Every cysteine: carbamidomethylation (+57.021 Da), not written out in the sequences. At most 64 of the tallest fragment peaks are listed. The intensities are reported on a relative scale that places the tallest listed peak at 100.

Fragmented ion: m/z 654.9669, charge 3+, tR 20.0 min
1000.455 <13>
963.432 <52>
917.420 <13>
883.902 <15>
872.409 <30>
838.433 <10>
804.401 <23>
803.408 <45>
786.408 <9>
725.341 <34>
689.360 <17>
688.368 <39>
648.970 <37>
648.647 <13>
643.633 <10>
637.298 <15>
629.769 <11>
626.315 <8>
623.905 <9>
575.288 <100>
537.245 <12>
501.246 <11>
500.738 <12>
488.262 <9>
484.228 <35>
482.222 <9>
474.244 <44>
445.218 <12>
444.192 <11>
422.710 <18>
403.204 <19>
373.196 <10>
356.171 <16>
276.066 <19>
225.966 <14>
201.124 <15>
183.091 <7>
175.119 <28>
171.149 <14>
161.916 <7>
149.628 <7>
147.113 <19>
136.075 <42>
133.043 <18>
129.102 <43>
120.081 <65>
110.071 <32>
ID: FAHQPSGFQCDLTANNR, 99%
Elemental formula: C83H123N27O27S
Monoisotopic mass: 1961.8802 Da
Explained intensity: 63%
Bonds covered: 11 of 16
Order taken from the database: F1-H3, P5-G7
Fragment annotation:
m/z 175.119: y1
m/z 403.204: y3
m/z 474.244: y4
m/z 575.288: y5
m/z 688.368: y6
m/z 803.408: y7
m/z 963.432: y8
m/z 482.222: y8 2+
m/z 356.171: b3
m/z 484.228: b4
m/z 725.341: b7
m/z 872.409: b8
m/z 1000.455: b9
m/z 500.738: b9 2+
m/z 537.245: y9-H2O 2+
m/z 648.970: precursor-H2O 3+
m/z 276.066: internal-CD
m/z 110.071: imm. H
m/z 120.081: imm. F
m/z 133.043: imm. C(cam)

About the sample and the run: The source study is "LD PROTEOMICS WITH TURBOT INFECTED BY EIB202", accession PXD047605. Sample species: Scophthalmus maximus. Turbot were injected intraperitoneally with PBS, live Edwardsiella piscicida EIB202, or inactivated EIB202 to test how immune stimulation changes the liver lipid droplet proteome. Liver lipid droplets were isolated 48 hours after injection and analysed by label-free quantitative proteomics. Cleavage enzyme: trypsin. Tandem mass spectra were obtained on Q Exactive HF by means of HCD fragmentation.